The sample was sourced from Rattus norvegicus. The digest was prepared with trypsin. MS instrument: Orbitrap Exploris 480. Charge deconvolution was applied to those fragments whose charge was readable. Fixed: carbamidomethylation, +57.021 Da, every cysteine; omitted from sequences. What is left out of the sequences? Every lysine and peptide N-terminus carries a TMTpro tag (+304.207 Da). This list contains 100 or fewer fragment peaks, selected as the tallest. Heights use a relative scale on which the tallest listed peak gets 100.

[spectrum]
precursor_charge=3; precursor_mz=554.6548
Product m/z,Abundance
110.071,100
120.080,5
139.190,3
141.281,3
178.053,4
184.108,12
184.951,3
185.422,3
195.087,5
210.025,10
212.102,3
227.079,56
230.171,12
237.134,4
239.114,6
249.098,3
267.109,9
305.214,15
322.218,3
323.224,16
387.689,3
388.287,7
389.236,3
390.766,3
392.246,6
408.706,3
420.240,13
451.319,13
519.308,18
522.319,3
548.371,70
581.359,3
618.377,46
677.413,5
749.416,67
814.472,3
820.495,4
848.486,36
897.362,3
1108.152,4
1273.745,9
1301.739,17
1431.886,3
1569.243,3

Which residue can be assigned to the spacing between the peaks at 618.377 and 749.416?
Spacing 131.039 -> methionine (M), residue mass 131.040.

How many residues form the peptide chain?
A total of 9 residues.

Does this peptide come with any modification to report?
None.

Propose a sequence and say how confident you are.
DVVMVHEPK
Probability correct: 99%
Also possible: -

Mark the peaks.
451.319	y1
548.371	y2
677.413	y3
814.472	y4
420.240	b1
519.308	b2
618.377	b3
749.416	b4
848.486	b5
392.246	a1
820.495	a5
237.134	int. VH
239.114	int. HE-CO
249.098	int. HE-H2O
267.109	int. HE
110.071	imm H
305.214	cleaved tag

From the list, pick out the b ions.
b1, b2, b3, b4 and b5.

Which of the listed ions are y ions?
y1, y2, y3 and y4.

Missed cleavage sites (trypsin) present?
There are none.

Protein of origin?
Kinesin-like protein KIF2A (Kif2a, Q9WV63), residues 251 to 259 (shared; other genes: 1).